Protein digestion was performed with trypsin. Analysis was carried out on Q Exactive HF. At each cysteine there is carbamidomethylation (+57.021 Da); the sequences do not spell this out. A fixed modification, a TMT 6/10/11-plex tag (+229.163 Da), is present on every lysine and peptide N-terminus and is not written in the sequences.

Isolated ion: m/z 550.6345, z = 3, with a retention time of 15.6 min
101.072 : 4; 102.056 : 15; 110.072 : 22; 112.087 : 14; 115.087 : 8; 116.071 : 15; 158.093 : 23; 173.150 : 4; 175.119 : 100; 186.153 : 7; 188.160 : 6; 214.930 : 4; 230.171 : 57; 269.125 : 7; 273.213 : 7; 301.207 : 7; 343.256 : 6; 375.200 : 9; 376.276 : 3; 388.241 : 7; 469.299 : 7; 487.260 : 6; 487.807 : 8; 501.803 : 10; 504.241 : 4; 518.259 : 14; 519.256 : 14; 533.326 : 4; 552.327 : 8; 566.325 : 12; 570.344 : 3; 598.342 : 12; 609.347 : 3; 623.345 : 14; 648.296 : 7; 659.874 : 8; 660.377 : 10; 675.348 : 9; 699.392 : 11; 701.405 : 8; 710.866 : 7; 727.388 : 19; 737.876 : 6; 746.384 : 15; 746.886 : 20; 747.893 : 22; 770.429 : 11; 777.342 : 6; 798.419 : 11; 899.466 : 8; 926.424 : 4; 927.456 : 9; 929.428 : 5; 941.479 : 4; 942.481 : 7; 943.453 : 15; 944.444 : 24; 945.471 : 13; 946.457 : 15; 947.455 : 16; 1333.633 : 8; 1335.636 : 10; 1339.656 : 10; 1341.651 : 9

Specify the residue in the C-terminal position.
Arginine, R.

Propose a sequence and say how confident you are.
1. ASQKEENTER (0.99)

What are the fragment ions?
- y1, 175.12
- y4, 519.26
- y5, 648.30
- y6, 777.34
- y9++, 675.35
- b1, 301.21
- b2, 388.24
- b5++, 501.80
- b6++, 566.33
- b7++, 623.35
- y1-NH3, 158.09
- a1, 273.21
- imm(Q), 101.07
- imm(E), 102.06
- imm(R-NH3), 112.09
- intact tag, 230.17

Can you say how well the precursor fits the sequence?
Theoretical m/z 550.6335; mass error +1.9 ppm.

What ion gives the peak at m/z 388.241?
You are looking at b2 at m/z 388.241, which corresponds to the first 2 residues (AS), charge 1+.